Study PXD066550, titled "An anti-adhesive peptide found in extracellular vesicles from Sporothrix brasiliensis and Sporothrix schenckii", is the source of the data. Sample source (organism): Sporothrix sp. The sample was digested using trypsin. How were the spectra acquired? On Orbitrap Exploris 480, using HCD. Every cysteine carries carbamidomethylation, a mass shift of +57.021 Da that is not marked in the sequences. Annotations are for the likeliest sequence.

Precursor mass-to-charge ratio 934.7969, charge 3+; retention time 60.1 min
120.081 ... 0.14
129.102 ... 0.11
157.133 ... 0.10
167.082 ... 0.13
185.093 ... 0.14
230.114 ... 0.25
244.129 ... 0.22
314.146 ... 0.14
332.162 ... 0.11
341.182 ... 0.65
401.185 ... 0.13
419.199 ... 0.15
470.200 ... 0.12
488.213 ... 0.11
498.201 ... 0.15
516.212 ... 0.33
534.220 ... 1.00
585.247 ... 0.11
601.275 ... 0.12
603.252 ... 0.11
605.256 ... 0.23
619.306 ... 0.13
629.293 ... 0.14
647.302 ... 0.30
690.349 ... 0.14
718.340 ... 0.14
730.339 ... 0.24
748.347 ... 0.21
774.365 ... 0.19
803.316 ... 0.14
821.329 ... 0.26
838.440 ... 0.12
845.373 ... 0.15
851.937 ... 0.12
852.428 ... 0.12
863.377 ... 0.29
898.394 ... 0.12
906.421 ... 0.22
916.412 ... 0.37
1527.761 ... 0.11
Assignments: 774.365 y8 | 851.937 y18++ | 129.102 y1-H2O | 230.114 y5-H2O++ | 157.133 a2
Candidate: ALDSGDGAQATIGAGTNISLSKPAEDASGK
Assignment confidence: 0.60
Precursor neutral mass: 2801.369 Da